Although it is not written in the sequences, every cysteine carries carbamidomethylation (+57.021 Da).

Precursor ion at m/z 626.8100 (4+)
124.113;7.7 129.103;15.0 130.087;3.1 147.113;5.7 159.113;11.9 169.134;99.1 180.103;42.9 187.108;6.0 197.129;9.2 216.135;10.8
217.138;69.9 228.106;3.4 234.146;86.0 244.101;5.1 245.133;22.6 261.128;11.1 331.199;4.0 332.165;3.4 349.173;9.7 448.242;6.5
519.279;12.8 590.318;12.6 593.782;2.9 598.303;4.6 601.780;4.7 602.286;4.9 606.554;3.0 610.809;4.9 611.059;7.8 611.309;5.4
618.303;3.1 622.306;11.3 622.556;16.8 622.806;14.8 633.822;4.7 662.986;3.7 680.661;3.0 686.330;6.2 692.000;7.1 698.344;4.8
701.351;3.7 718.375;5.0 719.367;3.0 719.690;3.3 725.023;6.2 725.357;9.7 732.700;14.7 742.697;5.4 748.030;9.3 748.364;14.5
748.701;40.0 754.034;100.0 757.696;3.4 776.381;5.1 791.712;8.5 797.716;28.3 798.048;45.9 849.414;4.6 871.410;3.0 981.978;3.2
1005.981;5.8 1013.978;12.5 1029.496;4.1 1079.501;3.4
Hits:
- LM[+15.9949]SVEEELKKDHAEMQAAVDSK (prob. 75%)
- LMSVEEELKKDHAEM[+15.9949]QAAVDSK (prob. 25%)
Source protein: Disabled homolog 2-interacting protein (DAB2IP, Q5VWQ8)
Location: 1106-1127
Species: Homo sapiens
Precursor neutral mass: 2503.211 Da
Assignments under the best match:
- 129.103: y1-H2O
- 130.087: y1-NH3
- 147.113: y1
- 197.129: b2-CH4SO
- 216.135: y2-H2O
- 234.146: y2
- 261.128: b2
- 349.173: y3
- 448.242: y4
- 519.279: y5
- 590.318: y6
- 593.782: y11++
- 610.809: precursor-CH4SO++++
- 611.059: precursor-CH4SO++++ iso1
- 611.309: precursor-CH4SO++++ iso2
- 622.306: precursor-H2O++++
- 622.556: precursor-NH3++++
- 622.806: precursor-NH3++++ iso1
- 686.330: b18+++
- 701.351: y7-NH3
- 718.375: y7
- 719.690: y19+++
- 748.701: y20+++
- 757.696: b20+++
- 797.716: y21+++
- 798.048: y21+++ iso1
- 849.414: y8
- 1029.496: y18++

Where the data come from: The sample originates from Homo sapiens. Digestion protease: trypsin. MS/MS fragmentation: HCD.